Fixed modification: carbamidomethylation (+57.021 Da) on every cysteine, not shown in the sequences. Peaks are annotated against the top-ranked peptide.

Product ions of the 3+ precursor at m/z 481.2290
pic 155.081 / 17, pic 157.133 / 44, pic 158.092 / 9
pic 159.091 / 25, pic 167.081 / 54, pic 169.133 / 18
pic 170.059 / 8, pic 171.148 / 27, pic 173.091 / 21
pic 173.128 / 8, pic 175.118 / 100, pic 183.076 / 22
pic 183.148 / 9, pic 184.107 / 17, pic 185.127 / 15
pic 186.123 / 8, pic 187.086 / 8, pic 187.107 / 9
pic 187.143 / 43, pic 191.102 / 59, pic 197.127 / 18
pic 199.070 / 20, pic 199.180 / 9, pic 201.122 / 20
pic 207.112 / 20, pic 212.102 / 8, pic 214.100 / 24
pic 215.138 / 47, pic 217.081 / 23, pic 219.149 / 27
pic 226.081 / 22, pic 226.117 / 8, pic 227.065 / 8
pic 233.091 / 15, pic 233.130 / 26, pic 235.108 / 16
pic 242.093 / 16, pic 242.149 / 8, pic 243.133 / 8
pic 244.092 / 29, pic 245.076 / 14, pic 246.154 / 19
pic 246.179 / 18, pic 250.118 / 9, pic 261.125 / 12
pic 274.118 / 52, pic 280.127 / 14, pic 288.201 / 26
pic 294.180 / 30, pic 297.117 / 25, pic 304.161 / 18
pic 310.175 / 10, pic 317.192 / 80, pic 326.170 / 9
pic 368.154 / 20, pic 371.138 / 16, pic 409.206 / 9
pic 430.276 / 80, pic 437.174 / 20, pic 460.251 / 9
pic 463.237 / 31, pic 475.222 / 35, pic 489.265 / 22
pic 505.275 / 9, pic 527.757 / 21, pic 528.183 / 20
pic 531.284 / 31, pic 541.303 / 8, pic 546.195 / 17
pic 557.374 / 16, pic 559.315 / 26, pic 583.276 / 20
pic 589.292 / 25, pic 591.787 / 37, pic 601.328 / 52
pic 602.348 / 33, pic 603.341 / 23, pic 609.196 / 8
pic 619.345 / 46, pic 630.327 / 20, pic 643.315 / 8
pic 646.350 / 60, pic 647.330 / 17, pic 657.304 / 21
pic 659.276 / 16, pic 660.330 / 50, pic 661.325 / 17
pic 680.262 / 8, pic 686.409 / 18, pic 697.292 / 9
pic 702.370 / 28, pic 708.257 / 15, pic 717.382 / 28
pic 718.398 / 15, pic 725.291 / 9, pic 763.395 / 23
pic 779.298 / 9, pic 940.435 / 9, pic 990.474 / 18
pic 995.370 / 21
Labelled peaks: 175.118 -> y1 | 246.154 -> y2 | 317.192 -> y3 | 430.276 -> y4 | 559.315 -> y5 | 646.350 -> y6 | 717.382 -> y7 | 527.757 -> y10++ | 591.787 -> y11++ | 657.304 -> y12++ | 725.291 -> b6 | 158.092 -> y1-NH3 | 541.303 -> y5-H2O | 583.276 -> y11-NH3++ | 242.093 -> b2-H2O | 371.138 -> b3-NH3 | 609.196 -> b5-NH3 | 708.257 -> b6-NH3 | 779.298 -> b7-NH3 | 995.370 -> b9-NH3 | 697.292 -> a6 | 475.222 -> prec-H2O+++
Interpretation: QMQESVASELAAR plus a sodium ion in place of a proton (+21.982 Da), site not determined
Estimated probability: 0.90
Precursor neutral mass: 1440.665 Da

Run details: The sample was digested using trypsin. Mass spectrometer: Q Exactive.